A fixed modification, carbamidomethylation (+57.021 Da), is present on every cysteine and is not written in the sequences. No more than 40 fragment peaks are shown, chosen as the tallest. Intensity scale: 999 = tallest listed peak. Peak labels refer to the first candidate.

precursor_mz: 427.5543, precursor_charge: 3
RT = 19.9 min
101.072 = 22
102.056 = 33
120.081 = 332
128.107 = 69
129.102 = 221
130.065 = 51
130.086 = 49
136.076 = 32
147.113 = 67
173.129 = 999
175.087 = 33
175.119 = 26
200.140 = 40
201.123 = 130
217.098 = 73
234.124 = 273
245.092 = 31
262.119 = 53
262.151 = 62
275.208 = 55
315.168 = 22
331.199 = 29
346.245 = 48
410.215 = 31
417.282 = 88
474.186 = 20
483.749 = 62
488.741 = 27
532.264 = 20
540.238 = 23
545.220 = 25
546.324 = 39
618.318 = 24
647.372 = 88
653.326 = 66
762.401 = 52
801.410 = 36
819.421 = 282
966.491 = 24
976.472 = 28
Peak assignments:
102.056: immonium E
120.081: immonium F
129.102: y1-H2O
130.086: y1-NH3
147.113: y1
173.129: a2
200.140: internal-AK
201.123: b2
234.124: internal-NF-CO
262.119: internal-NF
275.208: y2
315.168: b3
346.245: y3
410.215: y8++
417.282: y4
483.749: y9++
546.324: y5
647.372: y6
762.401: y7
801.410: y8-H2O
819.421: y8
966.491: y9
Top candidate: SINFGDTEAAKK
Confidence: 0.99
Not ruled out: nothing close
Calculated mass: 1279.6408 Da; Error: +0.2 ppm; Bond coverage: 10 of 11; Peptide ends: one end was not made by the enzyme; Residues the ladder does not order: S1-I2

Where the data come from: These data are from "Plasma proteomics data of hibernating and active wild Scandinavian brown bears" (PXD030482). The biological source of the sample is Ursus arctos arctos. Experimental condition: material: blood plasma (EDTA); extract: 50K MWCO filter permeate. Protein cleavage by trypsin. Instrument: Q Exactive HF; fragmentation: HCD.